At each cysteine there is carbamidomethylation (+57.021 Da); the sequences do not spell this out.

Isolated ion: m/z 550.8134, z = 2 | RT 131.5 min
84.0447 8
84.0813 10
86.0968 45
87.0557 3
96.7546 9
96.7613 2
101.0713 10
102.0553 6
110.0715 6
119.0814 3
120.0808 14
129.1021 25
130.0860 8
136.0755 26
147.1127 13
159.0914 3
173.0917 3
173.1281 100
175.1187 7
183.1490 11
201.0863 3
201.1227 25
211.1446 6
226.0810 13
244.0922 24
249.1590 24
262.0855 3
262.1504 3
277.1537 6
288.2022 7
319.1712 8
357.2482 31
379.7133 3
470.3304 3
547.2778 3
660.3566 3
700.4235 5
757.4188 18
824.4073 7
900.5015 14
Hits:
#1 TVAETEIPLK (prob. 0.99)
Molecular formula: C49H85N11O17; Theoretical neutral mass: 1099.6125 Da; Intensity explained: 61%; Bonds covered: 5 of 9; Residues the ladder does not order: T1-V2, A3-E4, T5-E6, P8-L9
Peak annotations: 147.1127 is y1 | 357.2482 is y3 | 470.3304 is y4 | 700.4235 is y6 | 900.5015 is y8 | 201.1227 is b2 | 129.1021 is y1-H2O | 130.0860 is y1-NH3 | 173.1281 is a2 | 173.0917 is internal AE-CO | 183.1490 is internal IP-CO | 201.0863 is internal AE | 211.1446 is internal IP | 84.0447 is imm(E-H2O) | 84.0813 is imm(K-NH3) | 86.0968 is imm(L/I) | 102.0553 is imm(E)

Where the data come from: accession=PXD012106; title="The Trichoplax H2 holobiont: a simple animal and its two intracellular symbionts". The sample originates from Trichoplax sp. H2. Sample conditions: material: whole animals. Proteins were subjected to digestion with trypsin. Peptides were fragmented with HCD and the spectra were recorded on Q Exactive.